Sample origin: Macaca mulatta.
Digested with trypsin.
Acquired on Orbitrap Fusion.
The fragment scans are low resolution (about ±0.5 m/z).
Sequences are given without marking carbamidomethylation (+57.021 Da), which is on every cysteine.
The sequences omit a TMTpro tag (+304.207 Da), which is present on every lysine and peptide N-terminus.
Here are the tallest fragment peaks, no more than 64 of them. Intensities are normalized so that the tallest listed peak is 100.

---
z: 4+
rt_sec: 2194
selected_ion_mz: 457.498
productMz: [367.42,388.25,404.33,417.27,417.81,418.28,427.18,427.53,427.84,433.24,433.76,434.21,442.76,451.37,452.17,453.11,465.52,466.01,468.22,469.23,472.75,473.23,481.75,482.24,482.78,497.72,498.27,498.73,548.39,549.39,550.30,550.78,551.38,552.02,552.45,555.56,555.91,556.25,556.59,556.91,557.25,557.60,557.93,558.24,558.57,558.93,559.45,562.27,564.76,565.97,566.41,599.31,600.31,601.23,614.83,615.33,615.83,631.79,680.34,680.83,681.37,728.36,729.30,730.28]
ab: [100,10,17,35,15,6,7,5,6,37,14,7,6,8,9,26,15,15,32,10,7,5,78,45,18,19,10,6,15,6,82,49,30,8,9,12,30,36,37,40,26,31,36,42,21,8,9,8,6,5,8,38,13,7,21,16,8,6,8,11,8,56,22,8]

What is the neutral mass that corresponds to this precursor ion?
In daltons, 1825.963, from (m/z − 1.00728) × 4.

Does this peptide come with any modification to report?
No, nothing to report.

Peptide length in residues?
The peptide is 9 residues long.

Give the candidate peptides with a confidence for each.
YMEHEERPK (confidence 0.99)

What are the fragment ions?
451.37 [y(1)+] | 548.39 [y(2)+] | 417.27 [y(4)++] | 481.75 [y(5)++] | 550.30 [y(6)++] | 367.42 [y(6)+++] | 614.83 [y(7)++] | 468.22 [b(1)+] | 599.31 [b(2)+] | 728.36 [b(3)+] | 497.72 [b(5)++] | 562.27 [b(6)++] | 433.24 [b(4)++ or y(1)-H2O+] | 453.11 [parent-H2O++++] | 469.23 [b(1)+ 13C] | 549.39 [y(2)+ 13C] | 600.31 [b(2)+ 13C] | 729.30 [b(3)+ 13C]

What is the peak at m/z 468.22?
For m/z 468.22, the assignment is b(1)+: the first residue (Y), charge 1+.

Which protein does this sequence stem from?
Heat shock 70 kDa protein 4L (HSPA4L, A0A1D5R641), residues 693 to 701; number of other genes with the same peptide: 1.

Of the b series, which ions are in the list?
b1, b2, b3, b5 and b6.

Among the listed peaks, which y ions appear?
y1, y2, y4, y5, y6 and y7.